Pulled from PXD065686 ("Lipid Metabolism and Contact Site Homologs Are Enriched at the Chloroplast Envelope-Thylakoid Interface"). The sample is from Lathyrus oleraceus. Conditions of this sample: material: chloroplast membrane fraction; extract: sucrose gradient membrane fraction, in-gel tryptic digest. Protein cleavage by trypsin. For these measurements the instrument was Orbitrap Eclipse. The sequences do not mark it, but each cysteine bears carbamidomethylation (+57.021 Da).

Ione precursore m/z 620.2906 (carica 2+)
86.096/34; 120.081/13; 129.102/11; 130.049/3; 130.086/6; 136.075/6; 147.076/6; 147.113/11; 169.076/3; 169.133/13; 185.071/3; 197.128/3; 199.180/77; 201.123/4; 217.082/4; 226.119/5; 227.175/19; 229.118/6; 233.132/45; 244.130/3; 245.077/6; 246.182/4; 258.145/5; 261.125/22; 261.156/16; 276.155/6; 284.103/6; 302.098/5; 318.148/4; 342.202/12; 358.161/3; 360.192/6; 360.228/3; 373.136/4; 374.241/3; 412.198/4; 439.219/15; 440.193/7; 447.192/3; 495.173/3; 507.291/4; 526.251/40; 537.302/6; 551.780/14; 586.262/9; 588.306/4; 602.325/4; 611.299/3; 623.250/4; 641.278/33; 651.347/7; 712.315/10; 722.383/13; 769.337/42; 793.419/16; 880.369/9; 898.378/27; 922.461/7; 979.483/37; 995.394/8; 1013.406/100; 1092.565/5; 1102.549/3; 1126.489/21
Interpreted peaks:
mz,ion
1013.406,y9
199.180,a2
769.337,y7
526.251,y4
86.096,Imm-L/I
641.278,y5
898.378,y8
1126.489,y10
227.175,b2
439.219,y3
342.202,b3
129.102,y1-18
147.113,y1
712.315,y6
880.369,y8-18
995.394,y9-18
229.118,internal LD
276.155,y2
136.075,Imm-Y
245.077,internal DE
130.086,y1-17
302.098,internal DEG
258.145,y2-18
201.123,internal LD-28
373.136,internal DEGA
217.082,internal DE-28
358.161,internal LDE
495.173,internal N(+0.98)SYE
Best candidate: ILDEGAN(+0.98)SYEK
Chance of being right: 0.99
Mods: deamidation on N7
Molecular formula: C53H82N12O22
Theoretical neutral mass: 1238.5667 Da
Intensity explained: 63%
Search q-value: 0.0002
Residues the ladder does not order: none